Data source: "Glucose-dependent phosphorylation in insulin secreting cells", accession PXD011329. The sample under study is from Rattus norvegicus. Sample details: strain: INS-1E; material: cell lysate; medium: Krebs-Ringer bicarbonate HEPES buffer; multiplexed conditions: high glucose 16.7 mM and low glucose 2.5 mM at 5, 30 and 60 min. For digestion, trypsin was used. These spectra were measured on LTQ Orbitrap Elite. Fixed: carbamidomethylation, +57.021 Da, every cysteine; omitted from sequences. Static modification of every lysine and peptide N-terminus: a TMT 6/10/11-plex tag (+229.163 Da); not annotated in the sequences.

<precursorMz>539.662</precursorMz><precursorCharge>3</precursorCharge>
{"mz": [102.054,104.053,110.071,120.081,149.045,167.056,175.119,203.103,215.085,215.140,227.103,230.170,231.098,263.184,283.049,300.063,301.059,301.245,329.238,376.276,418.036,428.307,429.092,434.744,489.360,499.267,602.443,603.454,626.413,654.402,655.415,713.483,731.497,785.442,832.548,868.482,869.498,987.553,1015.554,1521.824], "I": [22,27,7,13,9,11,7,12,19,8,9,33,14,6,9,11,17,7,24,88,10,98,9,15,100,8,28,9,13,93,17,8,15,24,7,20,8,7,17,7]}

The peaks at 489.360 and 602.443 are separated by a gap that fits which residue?
The two peaks differ by 113.083; this matches leucine or isoleucine (L/I), residue mass 113.084.

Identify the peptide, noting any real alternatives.
1. VVPEMTEILK: secure, 99%

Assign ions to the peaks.
102.054 -> imm. E | 104.053 -> imm. M | 203.103 -> TE-CO internal | 227.103 -> PE internal | 230.170 -> intact tag | 231.098 -> TE internal | 301.245 -> a1 | 329.238 -> b1 | 376.276 -> y1 | 428.307 -> b2 | 489.360 -> y2 | 602.443 -> y3 | 654.402 -> b4 | 785.442 -> b5 | 868.482 -> b6-H2O

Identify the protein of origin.
Electron transfer flavoprotein subunit alpha, mitochondrial (Etfa, P13803), residues 322 to 331.